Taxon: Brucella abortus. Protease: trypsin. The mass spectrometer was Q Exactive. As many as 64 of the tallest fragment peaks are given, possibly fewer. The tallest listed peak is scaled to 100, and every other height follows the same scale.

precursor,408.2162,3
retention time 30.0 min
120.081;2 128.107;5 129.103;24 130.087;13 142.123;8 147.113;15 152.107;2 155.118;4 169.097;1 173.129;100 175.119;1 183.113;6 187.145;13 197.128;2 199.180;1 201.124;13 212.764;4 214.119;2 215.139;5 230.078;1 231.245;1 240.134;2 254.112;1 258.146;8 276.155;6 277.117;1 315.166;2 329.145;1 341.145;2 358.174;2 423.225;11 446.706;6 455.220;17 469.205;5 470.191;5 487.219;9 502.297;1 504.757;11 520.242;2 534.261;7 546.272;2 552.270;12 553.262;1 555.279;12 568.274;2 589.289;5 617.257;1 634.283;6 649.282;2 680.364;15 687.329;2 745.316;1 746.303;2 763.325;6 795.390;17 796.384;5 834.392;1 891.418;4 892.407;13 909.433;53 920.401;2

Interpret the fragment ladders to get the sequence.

The 3+ precursor at m/z 408.2162 corresponds to a neutral mass of 1221.627 Da.

The y-ion series, read from the C-terminus, with a start of 19.018 (water plus a proton):
y1 147.113: +128.095 = K
y2 276.155: +129.042 = E
y3 423.225: +147.070 = F
y4 552.270: +129.045 = E
y5 680.364: +128.094 = K
y6 795.390: +115.026 = D
y7 909.433: +114.043 = N
Subtracting the last y ion from MH+: 313.20 = a gap (residues unknown)

Reading, N- to C-terminus: <313.20>NDKEFEK (unresolved stretches are given as masses).

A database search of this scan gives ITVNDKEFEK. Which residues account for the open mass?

313.20 = ITV (calculated 313.200)
The peptide's calculated mass is 1221.624 Da.

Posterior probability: 99%
Peak annotations:
  147.11 y1
  276.16 y2
  423.23 y3
  552.27 y4
  680.36 y5
  795.39 y6
  909.43 y7
  455.22 y7++
  504.76 y8++
  555.28 y9++
  215.14 b2
  129.10 y1-H2O
  130.09 y1-NH3
  258.15 y2-H2O
  534.26 y4-H2O
  891.42 y7-H2O
  892.41 y7-NH3
  446.71 y7-NH3++
  546.27 y9-H2O++
  197.13 b2-H2O
  187.15 a2
  173.13 int(TV-CO)
  183.11 int(TV-H2O)
  201.12 int(TV)
  214.12 int(VN)
  230.08 int(ND)
  277.12 int(EF)
  315.17 int(TVN)
  329.15 int(VND)
  358.17 int(NDK)
  487.22 int(NDKE)
  520.24 int(DKEF)
  120.08 imm. F